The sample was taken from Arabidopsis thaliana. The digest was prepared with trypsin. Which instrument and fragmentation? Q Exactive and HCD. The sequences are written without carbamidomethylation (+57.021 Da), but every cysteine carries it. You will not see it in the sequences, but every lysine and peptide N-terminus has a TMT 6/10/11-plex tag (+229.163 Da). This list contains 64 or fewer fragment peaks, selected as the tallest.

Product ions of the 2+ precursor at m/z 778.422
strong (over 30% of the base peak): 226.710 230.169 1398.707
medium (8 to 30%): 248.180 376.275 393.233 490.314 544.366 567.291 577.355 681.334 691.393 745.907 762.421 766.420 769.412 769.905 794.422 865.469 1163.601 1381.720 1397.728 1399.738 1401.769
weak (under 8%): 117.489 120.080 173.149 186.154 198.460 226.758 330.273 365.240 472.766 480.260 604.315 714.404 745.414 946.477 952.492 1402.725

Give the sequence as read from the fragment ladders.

Precursor record: m/z 778.422 | charge 2+ | neutral mass 1554.829 Da.

y series, C-terminal residue first, counted from water plus a proton (19.018):
y1 376.275: +357.257 = K(+229.16)
y2 490.314: +114.039 = N
y4 691.393: +201.079 = a gap that fits N + S (order open)
y5 762.421: +71.028 = A
y ion 1163.601: +401.180 = a stretch of undetermined residues
Step from the final y ion to the whole peptide (MH+): 392.24 = Y with the terminal +229.16

b ions: N-terminus first, starting mass one proton (1.007):
b1 393.233: +392.226 = Y with the terminal +229.16
b2 480.260: +87.027 = S
b3 567.291: +87.031 = S
b4 681.334: +114.043 = N
b5 794.422: +113.088 = L/I
b6 865.469: +71.047 = A
b7 952.492: +87.023 = S
Gap from the last b ion to MH+ - H2O: 585.33 = a stretch of undetermined residues

b 952.492 plus y 490.314 differs from the neutral mass plus two protons by 114.04 = N

Calculated mass 1554.841 Da; matched peptide YSSNLASNNK. The masses do not tell L from I, so that choice is not read from the ladders.

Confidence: 0.99
Fragment matches: tag ion (230.17), a1 (365.24), y1 (376.28), b1 (393.23), b2 (480.26), y2 (490.31), b3 (567.29), b4 (681.33), y4 (691.39), y5-NH3 (745.41), y5 (762.42), a5 (766.42), p-H2O 2+ (769.41), p-NH3 2+ (769.91), b5 (794.42), b6 (865.47), b7 (952.49), y9 (1163.60)